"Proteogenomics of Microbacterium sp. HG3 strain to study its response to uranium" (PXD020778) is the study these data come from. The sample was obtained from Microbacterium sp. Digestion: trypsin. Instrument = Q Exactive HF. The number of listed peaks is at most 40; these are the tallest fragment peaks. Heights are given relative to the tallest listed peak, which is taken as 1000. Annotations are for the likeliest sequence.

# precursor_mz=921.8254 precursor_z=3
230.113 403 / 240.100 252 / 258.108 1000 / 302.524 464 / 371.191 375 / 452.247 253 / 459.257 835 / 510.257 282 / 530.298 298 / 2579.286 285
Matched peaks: a2 (230.113); b2-H2O (240.100); b2 (258.108); b3 (371.191); b4-H2O (452.247); y5 (459.257); b5-NH3 (510.257); y6 (530.298)
Potential peptides: {"QEIVGLVLASM(+15.99)LAEGHVLLEDAPGTGK": "60%"}